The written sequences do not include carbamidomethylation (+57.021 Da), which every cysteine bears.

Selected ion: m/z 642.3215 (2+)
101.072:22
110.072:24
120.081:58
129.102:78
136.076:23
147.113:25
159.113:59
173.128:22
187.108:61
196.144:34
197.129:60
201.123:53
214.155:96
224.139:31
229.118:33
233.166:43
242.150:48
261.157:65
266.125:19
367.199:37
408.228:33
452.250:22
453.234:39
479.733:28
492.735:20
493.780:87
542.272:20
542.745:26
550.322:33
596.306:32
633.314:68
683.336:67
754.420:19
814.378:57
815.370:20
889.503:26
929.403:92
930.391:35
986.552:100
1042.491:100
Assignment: QLLDMSSTFNK - 99%
Modified residues: none
Precursor mass error: +4.4 ppm
Backbone bonds with an ion: 8 of 10
Protein's organism: Homo sapiens
Neutral mass: 1282.628 Da
Residues whose order the peaks leave open: Q1-L2, S7-T8
Peaks accounted for: y9 (1042.491), a2 (214.155), y8 (929.403), y1-H2O (129.102), prec-H2O 2+ (633.314), y6 (683.336), y2 (261.157), imm(F) (120.081), y7 (814.378), int(LD-CO) (201.123), b2 (242.150), b4-NH3 (453.234), int(LD) (229.118), y3 (408.228), y5 (596.306), b2-H2O (224.139), y1 (147.113), a1 (101.072), b4-H2O (452.250)

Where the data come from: Source organism: Homo sapiens. Sample details: strain: SUP-B15; material: cells; extract: HLA class I bound peptides (immunoprecipitation); method: Q Exactive. Method used for fragmentation: HCD.